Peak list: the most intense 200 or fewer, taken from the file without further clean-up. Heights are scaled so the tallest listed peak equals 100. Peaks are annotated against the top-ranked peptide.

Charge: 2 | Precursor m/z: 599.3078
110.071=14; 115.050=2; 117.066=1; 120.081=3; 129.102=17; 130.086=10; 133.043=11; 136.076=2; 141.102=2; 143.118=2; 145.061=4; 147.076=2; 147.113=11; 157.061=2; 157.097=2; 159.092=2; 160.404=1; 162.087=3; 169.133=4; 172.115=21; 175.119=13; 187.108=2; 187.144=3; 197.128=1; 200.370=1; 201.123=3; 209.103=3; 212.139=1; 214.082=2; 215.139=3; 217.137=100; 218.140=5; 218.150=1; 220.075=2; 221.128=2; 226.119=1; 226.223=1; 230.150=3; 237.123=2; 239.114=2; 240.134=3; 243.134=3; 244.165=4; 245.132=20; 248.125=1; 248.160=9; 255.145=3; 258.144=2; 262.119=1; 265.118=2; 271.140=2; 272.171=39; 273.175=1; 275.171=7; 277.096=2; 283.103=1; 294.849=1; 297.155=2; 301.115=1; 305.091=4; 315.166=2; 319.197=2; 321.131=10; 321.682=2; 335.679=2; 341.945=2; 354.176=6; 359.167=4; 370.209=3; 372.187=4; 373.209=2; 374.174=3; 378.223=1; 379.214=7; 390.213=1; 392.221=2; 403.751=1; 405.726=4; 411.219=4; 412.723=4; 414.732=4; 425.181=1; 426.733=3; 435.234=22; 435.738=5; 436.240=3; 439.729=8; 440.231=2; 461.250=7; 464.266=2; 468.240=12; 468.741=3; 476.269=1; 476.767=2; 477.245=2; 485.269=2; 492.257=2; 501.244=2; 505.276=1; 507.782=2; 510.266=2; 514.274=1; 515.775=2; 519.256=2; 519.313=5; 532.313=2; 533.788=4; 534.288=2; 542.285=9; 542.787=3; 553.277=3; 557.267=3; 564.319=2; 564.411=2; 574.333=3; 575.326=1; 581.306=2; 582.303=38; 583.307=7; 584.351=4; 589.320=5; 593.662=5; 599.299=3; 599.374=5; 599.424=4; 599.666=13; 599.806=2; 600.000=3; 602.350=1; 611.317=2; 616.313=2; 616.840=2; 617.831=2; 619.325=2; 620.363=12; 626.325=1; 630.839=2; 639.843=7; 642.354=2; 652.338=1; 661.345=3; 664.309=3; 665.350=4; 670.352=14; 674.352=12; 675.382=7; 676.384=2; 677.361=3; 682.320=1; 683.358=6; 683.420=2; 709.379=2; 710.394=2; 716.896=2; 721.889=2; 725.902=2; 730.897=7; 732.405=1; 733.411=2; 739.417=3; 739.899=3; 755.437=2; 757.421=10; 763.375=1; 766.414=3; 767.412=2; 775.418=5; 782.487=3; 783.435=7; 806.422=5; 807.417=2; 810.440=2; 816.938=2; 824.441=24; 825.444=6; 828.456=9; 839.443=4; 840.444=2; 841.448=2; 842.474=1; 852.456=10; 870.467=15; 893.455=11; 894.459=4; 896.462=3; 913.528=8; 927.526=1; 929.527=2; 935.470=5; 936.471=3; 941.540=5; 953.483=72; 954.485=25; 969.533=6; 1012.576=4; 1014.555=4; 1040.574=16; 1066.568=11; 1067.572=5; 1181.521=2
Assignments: y1 +R 175.119; y2 +P 272.171; y3 +Y 435.234; y4 +F 582.303; y5 +K(+114.04) 824.441; y5^2 412.723; y6 +E 953.483; y6^2 477.245; y7 +I 1066.568; y7^2 533.788; b2 +MI 245.132; b3 +E 374.174; b4 +K(+114.04) 616.313; b5 +F 763.375; y2-NH3 255.145; y6-H2O 935.470; y6-H2O^2 468.240; a2 217.137; int. IE-CO 215.139; int. IE 243.134; int. EK(+114.04)-H2O 354.176; int. EK(+114.04) 372.187; int. K(+114.04)F 390.213; int. IEK(+114.04) 485.269; int. EK(+114.04)F-H2O 501.244; int. EK(+114.04)F 519.256; int. K(+114.04)FY 553.277; int. EK(+114.04)FY 682.320; Imm-F 120.081; Imm-Y 136.076; a2 M+1 218.140; y2 M+1 273.175; y3 M+1 436.240; y6-H2O^2 M+1 468.741; y7^2 M+1 534.288; y4 M+1 583.307; y5 M+1 825.444; y6-H2O M+1 936.471; y6 M+1 954.485; y7 M+1 1067.572
Putative peptide: MIEK(+114.04)FYPR - 0.99
PTMs: a diglycine remnant of ubiquitin on K4 | Calculated mass: 1196.6012 Da | Intensity explained: 43% | Protein match: 40s ribosomal protein s17 (A0A0F7SNK2) | Location: 72-79 | Species: Phaffia rhodozyma | Termini: one end was not made by the enzyme

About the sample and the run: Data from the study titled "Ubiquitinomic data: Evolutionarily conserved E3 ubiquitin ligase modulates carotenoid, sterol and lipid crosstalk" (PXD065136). The sample under study is from Phaffia rhodozyma. Sample conditions: strain: CBS 6938; material: cells; time: 12 h culture; extract: K-ε-GG ubiquitin remnant peptide enrichment. Proteolysis was carried out with trypsin. Run on Q Exactive HF-X, fragmented with HCD.